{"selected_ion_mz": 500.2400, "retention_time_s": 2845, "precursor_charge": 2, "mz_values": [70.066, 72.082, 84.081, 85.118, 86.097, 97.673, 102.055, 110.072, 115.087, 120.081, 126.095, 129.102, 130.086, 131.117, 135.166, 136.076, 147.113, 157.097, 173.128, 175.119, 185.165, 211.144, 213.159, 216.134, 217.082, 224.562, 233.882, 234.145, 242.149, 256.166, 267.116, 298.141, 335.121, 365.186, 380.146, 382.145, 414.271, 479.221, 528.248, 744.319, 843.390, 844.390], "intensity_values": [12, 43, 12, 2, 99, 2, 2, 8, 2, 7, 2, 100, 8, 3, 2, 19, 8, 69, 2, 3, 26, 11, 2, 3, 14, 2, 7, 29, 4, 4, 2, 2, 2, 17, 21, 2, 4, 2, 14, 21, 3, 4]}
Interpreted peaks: [(147.113, "y1"), (234.145, "y2"), (365.186, "y3"), (528.248, "y4"), (744.319, "y6"), (843.390, "y7"), (157.097, "b1"), (256.166, "b2"), (130.086, "y1-NH3"), (216.134, "y2-H2O"), (129.102, "a1"), (217.082, "int. SE"), (380.146, "int. SEY"), (382.145, "int. YMS"), (72.082, "immonium V"), (84.081, "immonium K-NH3"), (86.097, "immonium L/I"), (102.055, "immonium E"), (136.076, "immonium Y")]
Hits:
* (+43.01)-LVSEYMSK, 90%
Mods: carbamylation on the N-terminus; Precursor error: -8.8 ppm; Share of listed intensity explained: 81%; Backbone bonds with an ion: 6 of 7; Protein: Alcohol dehydrogenase class-3 (ADH5, P11766); Species: Homo sapiens

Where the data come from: Material from Homo sapiens was analysed. Enzyme used for proteolysis: trypsin. Peptides were fragmented with HCD.